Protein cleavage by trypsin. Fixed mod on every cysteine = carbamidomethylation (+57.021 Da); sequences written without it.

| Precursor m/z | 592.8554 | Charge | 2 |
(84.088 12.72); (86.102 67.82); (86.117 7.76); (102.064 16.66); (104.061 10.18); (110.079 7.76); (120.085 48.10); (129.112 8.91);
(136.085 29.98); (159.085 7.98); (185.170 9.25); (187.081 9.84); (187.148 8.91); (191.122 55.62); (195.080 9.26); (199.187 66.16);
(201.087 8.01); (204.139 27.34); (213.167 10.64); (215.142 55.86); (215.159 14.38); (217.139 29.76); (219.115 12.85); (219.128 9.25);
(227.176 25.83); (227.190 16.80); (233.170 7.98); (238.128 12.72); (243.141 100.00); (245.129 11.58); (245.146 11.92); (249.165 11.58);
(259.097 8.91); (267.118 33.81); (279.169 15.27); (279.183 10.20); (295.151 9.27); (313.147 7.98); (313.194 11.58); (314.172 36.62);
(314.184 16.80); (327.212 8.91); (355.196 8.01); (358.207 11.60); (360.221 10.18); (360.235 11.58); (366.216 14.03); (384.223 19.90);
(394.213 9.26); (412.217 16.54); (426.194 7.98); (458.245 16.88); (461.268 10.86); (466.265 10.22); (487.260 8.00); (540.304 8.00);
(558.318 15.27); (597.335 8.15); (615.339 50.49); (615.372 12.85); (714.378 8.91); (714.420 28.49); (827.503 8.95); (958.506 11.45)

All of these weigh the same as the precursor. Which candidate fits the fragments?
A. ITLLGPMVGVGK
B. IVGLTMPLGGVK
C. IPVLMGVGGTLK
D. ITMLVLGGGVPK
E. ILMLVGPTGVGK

Candidate E. Count of matched b and y ions: 3 for A, 3 for B, 0 for C, 3 for D and 10 for E.

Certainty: 99%
Annotated peaks:
m/z 204.14: y2
m/z 360.22: y4
m/z 461.27: y5
m/z 558.32: y6
m/z 615.34: y7
m/z 714.42: y8
m/z 827.50: y9
m/z 958.51: y10
m/z 227.18: b2
m/z 358.21: b3
m/z 540.30: y6-H2O
m/z 597.34: y7-H2O
m/z 199.19: a2
m/z 313.15: int GPTG
m/z 355.20: int VGPT
m/z 412.22: int PTGVG